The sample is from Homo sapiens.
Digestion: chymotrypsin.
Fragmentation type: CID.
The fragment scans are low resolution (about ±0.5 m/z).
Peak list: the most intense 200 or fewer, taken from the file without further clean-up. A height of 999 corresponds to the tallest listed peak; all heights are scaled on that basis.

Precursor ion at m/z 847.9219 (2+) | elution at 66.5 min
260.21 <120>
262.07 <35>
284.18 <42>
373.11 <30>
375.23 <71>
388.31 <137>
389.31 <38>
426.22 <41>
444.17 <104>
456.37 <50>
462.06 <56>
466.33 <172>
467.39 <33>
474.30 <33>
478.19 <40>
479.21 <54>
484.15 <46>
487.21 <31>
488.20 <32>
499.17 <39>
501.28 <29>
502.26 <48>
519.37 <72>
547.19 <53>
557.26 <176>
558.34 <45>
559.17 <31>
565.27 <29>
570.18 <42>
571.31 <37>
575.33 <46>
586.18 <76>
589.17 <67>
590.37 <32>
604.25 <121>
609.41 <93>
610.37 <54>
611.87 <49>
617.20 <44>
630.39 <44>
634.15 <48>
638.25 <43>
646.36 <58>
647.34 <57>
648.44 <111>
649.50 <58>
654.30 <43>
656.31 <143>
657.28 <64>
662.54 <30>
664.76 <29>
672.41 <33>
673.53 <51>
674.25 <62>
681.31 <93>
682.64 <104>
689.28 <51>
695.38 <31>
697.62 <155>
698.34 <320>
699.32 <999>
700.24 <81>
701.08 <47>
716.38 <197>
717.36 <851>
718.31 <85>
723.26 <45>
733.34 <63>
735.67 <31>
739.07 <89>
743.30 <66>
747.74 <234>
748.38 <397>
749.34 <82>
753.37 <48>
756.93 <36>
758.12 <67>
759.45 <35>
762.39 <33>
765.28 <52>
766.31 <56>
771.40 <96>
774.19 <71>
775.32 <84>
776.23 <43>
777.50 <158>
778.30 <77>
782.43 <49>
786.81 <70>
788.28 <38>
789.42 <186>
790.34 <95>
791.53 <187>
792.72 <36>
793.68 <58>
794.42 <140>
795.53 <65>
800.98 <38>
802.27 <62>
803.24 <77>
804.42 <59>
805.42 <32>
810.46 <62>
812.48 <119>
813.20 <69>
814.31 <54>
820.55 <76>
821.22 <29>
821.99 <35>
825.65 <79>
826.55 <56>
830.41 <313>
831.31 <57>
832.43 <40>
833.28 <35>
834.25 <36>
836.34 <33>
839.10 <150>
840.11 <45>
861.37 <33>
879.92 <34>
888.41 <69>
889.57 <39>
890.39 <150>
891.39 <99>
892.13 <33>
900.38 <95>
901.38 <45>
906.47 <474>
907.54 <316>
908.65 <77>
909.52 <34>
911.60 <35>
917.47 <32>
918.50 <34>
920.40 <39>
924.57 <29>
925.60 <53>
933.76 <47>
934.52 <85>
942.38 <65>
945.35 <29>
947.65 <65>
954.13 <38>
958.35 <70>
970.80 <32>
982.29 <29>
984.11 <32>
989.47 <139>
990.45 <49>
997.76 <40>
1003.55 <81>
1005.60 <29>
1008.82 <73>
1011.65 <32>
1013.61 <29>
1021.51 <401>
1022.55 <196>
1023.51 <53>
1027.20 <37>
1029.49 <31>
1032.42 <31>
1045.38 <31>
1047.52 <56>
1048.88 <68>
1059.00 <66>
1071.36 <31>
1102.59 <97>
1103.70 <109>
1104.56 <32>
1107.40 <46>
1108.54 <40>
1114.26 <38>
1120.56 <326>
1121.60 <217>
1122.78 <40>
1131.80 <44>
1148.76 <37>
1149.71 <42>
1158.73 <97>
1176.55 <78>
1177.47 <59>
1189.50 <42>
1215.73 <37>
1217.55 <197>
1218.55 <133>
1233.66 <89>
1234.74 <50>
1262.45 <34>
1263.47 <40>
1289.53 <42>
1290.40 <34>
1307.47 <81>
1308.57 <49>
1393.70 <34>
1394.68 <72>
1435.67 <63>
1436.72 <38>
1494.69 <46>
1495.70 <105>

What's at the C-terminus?
L/I, that is, leucine or isoleucine.

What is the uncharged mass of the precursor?
M = (m/z − 1.00728) × 2 = 1693.829 Da.

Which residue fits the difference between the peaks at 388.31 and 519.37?
A gap of 131.06 fits methionine (M), residue mass 131.04.

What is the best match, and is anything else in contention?
  SITC[Carbamidomethyl]LVDEEEMKKL [99%]

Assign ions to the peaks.
y2 at 260.21, b3-H2O at 284.18, y3 at 388.31, y3+i at 389.31, b4-H2O at 444.17, y4 at 519.37, b5-H2O at 557.26, b5-H2O+i at 558.34, b5 at 575.33, y5-H2O at 630.39, a6 at 646.36, y5 at 648.44, y5+i at 649.50, b6-H2O at 656.31, b6-H2O+i at 657.28, y11^2 at 697.62, y12-H2O^2 at 739.07, y6-H2O at 759.45, b7-H2O at 771.40, y6 at 777.50, y6+i at 778.30, b7 at 789.42, b7+i at 790.34, precursor-H2O^2 at 839.10, b8-H2O at 900.38, b8-H2O+i at 901.38, y7 at 906.47, y7+i at 907.54, b8 at 918.50, y8-H2O at 1003.55, y8 at 1021.51, y8+i at 1022.55, b9-H2O at 1029.49, b9 at 1047.52, y9-H2O at 1102.59, y9 at 1120.56, y9+i at 1121.60, b10 at 1176.55, b10+i at 1177.47, y10 at 1233.66, y10+i at 1234.74, b11-H2O at 1289.53, b11-H2O+i at 1290.40, b11 at 1307.47, b11+i at 1308.57, y11 at 1393.70, b12 at 1435.67, b12+i at 1436.72

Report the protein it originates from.
Inter-alpha-trypsin inhibitor heavy chain H1 (ITIH1, P19827), residues 537 to 550.

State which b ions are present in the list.
b5, b7, b8, b9, b10, b11 and b12.

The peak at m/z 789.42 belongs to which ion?
The identity of the m/z 789.42 peak is b7: the first 7 residues (SITCLVD), charge 1+.

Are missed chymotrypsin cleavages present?
1 left uncut: after L5.